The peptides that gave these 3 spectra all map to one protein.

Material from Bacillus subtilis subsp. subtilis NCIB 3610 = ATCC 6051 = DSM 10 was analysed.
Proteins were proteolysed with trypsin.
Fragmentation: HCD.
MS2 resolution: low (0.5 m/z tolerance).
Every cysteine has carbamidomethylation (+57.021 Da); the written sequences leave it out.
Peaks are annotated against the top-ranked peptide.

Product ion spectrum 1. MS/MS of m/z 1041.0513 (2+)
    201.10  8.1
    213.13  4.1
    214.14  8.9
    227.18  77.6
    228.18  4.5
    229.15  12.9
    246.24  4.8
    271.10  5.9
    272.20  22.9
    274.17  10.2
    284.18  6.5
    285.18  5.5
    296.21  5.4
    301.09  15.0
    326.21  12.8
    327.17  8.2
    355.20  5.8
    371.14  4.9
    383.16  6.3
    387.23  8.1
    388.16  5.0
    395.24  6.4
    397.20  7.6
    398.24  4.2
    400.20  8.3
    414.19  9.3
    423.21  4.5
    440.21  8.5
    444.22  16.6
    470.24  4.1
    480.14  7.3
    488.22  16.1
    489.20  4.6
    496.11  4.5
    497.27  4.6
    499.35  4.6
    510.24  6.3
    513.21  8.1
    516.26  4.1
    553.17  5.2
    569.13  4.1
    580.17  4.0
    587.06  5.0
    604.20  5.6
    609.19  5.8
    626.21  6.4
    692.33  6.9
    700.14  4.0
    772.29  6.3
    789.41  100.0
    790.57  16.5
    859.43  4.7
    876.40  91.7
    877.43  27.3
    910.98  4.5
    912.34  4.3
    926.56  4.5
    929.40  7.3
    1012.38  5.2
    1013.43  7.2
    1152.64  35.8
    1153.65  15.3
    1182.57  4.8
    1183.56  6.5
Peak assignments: 274.17 is y2 +VR, 387.23 is y3 +L, 488.22 is y4 +T, 692.33 is y6 +GF, 789.41 is y7 +P, 876.40 is y8 +S, 1152.64 is y10 +LY, 227.18 is b2 +IL, 326.21 is b3 +V, 440.21 is b4 +N, 497.27 is b5 +G, 626.21 is b6 +E, 929.40 is b9 +STD, 470.24 is y4-H2O, 859.43 is y8-NH3, 423.21 is b4-NH3, 480.14 is b5-NH3, 609.19 is b6-NH3, 912.34 is b9-NH3, 489.20 is y4 13C, 790.57 is y7 13C, 877.43 is y8 13C, 1153.65 is y10 13C
Peptide call: ILVNGESTDLYSPGFTLVR
Certainty: very high, 99%

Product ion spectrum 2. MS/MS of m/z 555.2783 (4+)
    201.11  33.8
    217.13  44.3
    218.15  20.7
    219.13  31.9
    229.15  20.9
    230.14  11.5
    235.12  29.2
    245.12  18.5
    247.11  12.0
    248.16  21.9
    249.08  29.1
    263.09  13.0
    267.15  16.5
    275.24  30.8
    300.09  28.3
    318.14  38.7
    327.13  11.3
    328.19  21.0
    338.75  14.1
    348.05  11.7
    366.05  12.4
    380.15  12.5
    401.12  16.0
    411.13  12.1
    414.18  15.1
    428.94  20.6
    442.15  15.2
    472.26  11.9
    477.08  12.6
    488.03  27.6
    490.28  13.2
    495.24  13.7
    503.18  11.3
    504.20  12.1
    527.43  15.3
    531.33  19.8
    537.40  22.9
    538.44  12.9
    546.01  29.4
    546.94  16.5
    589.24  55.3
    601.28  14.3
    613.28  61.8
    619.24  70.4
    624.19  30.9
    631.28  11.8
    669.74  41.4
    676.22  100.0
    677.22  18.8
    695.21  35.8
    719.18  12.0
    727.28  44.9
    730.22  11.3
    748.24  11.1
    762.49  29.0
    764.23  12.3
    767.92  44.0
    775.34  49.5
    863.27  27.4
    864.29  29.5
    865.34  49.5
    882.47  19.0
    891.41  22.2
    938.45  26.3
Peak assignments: 275.24 is y2 +KK, 503.18 is y4 +LD, 531.33 is y9 2+, 613.28 is y10 2+ +Y, 669.74 is y11 2+ +L, 727.28 is y12 2+ +D, 762.49 is y13 2+ +A, 267.15 is b2 +EH, 380.15 is b3 +L, 495.24 is b4 +D, 248.16 is b4 2+, 624.19 is b5 +E, 695.21 is b6 +A, 348.05 is b6 2+, 601.28 is y5-NH3, 249.08 is b2-H2O, 477.08 is b4-H2O, 748.24 is b7-H2O, 863.27 is b8-H2O
Peptide call: EHLDEAADLYSDIKDLDKK
Certainty: very high, 99%

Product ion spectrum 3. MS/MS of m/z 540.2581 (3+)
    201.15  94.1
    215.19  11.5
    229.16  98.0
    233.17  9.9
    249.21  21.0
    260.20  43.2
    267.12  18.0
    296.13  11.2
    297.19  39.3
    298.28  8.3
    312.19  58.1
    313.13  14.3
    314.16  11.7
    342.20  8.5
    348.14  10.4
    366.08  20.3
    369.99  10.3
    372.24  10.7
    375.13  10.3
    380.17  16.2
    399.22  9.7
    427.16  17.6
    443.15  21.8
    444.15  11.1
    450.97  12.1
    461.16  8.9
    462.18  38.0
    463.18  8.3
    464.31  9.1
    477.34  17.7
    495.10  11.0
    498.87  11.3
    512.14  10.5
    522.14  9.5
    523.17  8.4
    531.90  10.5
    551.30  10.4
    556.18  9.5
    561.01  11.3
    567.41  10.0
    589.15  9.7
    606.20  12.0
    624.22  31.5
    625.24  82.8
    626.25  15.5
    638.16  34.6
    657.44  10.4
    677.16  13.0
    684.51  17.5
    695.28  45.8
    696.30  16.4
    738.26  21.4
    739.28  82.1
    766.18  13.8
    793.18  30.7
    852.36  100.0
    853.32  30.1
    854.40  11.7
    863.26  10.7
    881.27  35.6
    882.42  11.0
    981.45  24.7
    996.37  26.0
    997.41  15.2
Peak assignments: 260.20 is y2 +IK, 375.13 is y3 +D, 462.18 is y4 +S, 625.24 is y5 +Y, 738.26 is y6 +L, 427.16 is y7 2+ +D, 267.12 is b2 +EH, 380.17 is b3 +L, 495.10 is b4 +D, 624.22 is b5 +E, 695.28 is b6 +A, 348.14 is b6 2+, 766.18 is b7 +A, 881.27 is b8 +D, 606.20 is b5-H2O, 863.26 is b8-H2O, 677.16 is b6-H2O or y12 2+, 463.18 is y4 13C, 626.25 is y5 13C, 696.30 is b6 13C, 882.42 is b8 13C
Peptide call: EHLDEAADLYSDIK
Certainty: very high, 99%

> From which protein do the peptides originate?
Putative aliphatic sulfonates-binding protein (ssuA, P40400).

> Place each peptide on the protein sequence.
ILVNGESTDLYSPGFTLVR (204-222), EHLDEAADLYSDIK (249-262), EHLDEAADLYSDIKDLDKK (249-267).

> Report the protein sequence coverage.
That is 38 of 332 residues, so 11%.